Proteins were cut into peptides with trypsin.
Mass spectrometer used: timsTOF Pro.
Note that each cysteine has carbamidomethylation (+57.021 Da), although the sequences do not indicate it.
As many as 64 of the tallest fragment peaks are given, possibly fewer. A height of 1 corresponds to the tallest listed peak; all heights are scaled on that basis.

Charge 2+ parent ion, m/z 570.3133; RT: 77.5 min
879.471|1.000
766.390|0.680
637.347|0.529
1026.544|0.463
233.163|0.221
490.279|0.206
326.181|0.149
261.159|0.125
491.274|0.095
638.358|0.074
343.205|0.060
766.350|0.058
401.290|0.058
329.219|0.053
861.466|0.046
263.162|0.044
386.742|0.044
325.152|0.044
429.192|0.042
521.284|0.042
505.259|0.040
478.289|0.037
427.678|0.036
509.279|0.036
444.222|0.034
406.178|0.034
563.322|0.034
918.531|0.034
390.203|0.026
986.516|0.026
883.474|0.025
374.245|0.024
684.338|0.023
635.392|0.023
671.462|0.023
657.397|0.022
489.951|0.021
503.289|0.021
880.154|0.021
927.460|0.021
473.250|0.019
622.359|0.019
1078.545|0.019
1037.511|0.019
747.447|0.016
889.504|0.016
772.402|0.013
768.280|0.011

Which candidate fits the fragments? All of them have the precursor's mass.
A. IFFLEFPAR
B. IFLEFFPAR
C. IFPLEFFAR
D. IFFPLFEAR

Best fit: B

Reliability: 99%
Matched peaks:
a2	233.163
b2	261.159
y3-NH3	326.181
y3	343.205
b3	374.245
int FLE	390.203
y4-NH3	473.250
y4	490.279
b4	503.289
y8-NH3++	505.259
y5	637.347
y6	766.390
y7-H2O	861.466
y7	879.471
y8	1026.544